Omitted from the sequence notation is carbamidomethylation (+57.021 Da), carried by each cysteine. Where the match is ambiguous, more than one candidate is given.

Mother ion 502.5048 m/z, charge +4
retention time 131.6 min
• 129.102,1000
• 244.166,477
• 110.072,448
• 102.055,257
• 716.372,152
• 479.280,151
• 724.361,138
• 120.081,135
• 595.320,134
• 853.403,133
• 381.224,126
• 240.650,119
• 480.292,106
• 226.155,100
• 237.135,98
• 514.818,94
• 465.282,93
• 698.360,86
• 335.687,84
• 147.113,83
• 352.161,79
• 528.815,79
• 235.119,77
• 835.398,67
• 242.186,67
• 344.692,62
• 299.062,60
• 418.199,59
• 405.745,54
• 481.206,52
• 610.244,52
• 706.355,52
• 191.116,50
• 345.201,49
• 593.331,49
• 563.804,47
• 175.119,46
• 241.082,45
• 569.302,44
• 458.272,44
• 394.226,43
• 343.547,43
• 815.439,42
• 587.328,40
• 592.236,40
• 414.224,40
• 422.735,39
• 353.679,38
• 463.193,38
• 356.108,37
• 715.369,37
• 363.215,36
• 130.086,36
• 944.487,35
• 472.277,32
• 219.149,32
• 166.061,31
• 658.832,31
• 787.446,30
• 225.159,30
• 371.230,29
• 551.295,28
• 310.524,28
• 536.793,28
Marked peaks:
147.113 y1+
244.166 y2+
381.224 y3+
191.116 y3++
480.292 y4+
240.650 y4++
595.320 y5+
724.361 y6+
853.403 y7+
242.186 b2+
371.230 b3+
472.277 b4+
129.102 y1-H2O+
130.086 y1-NH3+
226.155 y2-H2O+
363.215 y3-H2O+
706.355 y6-H2O+
353.679 y6-H2O++
835.398 y7-H2O+
418.199 y7-H2O++
225.159 b2-NH3+
405.745 b7-H3PO4++
479.280 b8-H3PO4++
528.815 b9-H3PO4++
593.331 b10-H3PO4++
715.369 b12-H3PO4++
235.119 int(HP)
237.135 int(VH)
352.161 int(DVH)
481.206 int(EDVH)
102.055 immonium E
110.072 immonium H
120.081 immonium F
Call: LKETRIS(ph)FVEEDVHPK
Estimated confidence: very likely
Not ruled out: LKET(ph)RISFVEEDVHPK (long shot)
Localization is not certain.
Modified residues: phosphorylation on S7
Formula: C86H140N23O30P
Precursor error: +1.3 ppm
Intensity explained: 74%
Bond coverage: 10 of 15
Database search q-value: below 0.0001
From protein: Protein ELYS (AHCTF1, Q8WYP5)
Observed mass: 2005.990 Da

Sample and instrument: The biological source of the sample is Homo sapiens. Sample conditions: health: multiple myeloma; strain: MM.1S; extract: phosphopeptide enrichment (Fe3+-IMAC). Peptides were generated by digestion with trypsin. Spectra were recorded on Q Exactive Plus using HCD fragmentation.